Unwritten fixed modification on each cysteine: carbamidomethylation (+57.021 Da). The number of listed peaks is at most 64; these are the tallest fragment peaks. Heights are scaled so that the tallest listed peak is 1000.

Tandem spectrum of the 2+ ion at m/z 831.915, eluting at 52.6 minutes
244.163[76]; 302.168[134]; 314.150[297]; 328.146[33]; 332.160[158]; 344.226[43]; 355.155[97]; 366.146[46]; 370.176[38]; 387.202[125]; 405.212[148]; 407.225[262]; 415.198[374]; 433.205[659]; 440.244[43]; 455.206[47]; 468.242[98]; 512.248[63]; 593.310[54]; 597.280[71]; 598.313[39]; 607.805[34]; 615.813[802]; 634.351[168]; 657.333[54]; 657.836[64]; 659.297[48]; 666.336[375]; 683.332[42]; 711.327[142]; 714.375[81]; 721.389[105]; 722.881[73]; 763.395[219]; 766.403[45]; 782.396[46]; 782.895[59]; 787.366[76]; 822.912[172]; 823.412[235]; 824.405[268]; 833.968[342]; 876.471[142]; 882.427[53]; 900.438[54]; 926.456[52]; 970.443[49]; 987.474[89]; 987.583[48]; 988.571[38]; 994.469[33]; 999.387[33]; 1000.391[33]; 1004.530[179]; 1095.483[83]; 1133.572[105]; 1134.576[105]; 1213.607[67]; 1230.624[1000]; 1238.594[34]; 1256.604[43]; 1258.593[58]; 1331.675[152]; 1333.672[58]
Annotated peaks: [(244.163, "y2"), (302.168, "int. SLT"), (314.150, "b3-H2O"), (328.146, "int. TPE"), (332.160, "b3"), (355.155, "int. PEQ"), (405.212, "a4"), (407.225, "y3"), (415.198, "b4-H2O"), (433.205, "b4"), (468.242, "int. PEQI"), (512.248, "b5-H2O"), (597.280, "int. PEQIE"), (615.813, "y10²⁺"), (634.351, "y5"), (657.333, "y11-H2O²⁺"), (657.836, "y11-NH3²⁺"), (659.297, "b6"), (666.336, "y11²⁺"), (711.327, "int. PEQIEN"), (714.375, "y12-NH3²⁺"), (722.881, "y12²⁺"), (763.395, "y6"), (766.403, "y13²⁺"), (787.366, "b7"), (822.912, "p-H2O²⁺"), (823.412, "p-NH3²⁺"), (876.471, "y7"), (882.427, "b8-H2O"), (900.438, "b8"), (1004.530, "y8"), (1133.572, "y9"), (1134.576, "y9 isotope"), (1213.607, "y10-NH3"), (1230.624, "y10"), (1238.594, "b11-H2O"), (1256.604, "b11"), (1331.675, "y11")]
Candidate sequences: {"MSLTPEQIENIYPK": "99%"}
Mods: none | Theoretical neutral mass: 1661.8335 Da | Cleavages seen: 11 of 13 | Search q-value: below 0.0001 | Observed mass: 1661.815 Da | Residues the ladder does not order: N10-I11, P13-K14

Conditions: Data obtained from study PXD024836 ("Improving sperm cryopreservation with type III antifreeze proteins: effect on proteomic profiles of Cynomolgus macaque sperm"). Sample details: organism: Macaca fascicularis; material: sperm. The enzyme used for digestion was trypsin. The peptides were measured on timsTOF Pro.